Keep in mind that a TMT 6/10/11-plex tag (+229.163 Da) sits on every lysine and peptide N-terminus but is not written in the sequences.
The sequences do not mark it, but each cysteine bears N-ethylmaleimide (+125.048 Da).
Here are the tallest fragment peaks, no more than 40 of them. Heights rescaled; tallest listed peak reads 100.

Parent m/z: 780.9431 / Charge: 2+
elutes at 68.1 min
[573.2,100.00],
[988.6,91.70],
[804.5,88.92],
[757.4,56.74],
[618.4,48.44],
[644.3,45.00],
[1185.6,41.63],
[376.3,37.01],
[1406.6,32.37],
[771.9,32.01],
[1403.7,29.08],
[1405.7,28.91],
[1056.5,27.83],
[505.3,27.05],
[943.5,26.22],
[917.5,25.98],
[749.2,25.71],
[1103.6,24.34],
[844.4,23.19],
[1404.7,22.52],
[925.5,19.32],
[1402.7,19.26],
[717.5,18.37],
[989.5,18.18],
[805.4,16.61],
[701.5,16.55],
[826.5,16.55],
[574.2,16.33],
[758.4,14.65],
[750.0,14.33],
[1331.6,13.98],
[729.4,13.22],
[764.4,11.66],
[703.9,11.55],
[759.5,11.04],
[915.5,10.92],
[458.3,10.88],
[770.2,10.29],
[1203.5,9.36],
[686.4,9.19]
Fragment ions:
y1 +K: 376.3
y2 +E: 505.3
y3 +L: 618.4
y4 +V: 717.5
y5 +S: 804.5
y6 +I: 917.5
y7 +A: 988.6
y8 +D: 1103.6
b1 +C: 458.3
b2 +D: 573.2
b3 +A: 644.3
b4 +I: 757.4
b5 +S: 844.4
b6 +V: 943.5
b7 +L: 1056.5
b8 +E: 1185.6
b6-H2O: 925.5
a4: 729.4
a6: 915.5
precursor-H2O^2: 771.9
b2 isotope: 574.2
b4 isotope: 758.4
y5 isotope: 805.4
y7 isotope: 989.5
Call: CDAISVLEK - 0.99
PTMs: only the fixed ones | Elemental formula: C63[13C]8H119N13[15N]2O21S | Explained intensity: 75% | Backbone bonds with an ion: 8 of 8 | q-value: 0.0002 | Species: Mus musculus | Residues whose order the peaks leave open: none

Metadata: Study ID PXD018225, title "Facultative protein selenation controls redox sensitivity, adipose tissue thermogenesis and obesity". The analysed material came from Mus musculus. Tissue homogenized with TCEP and iodoacetamide or NEM alkylation, LysC/trypsin digestion, C18 SPE; nanoLC C18 180 min gradient, data-dependent MS/MS on Orbitrap (Fusion/Velos), some experiments with TMT SPS-MS3 quantitation. Peptides were produced with trypsin as the protease. Note that the data were acquired on LTQ Orbitrap Velos with CID fragmentation. Fragment tolerance: 0.5 m/z.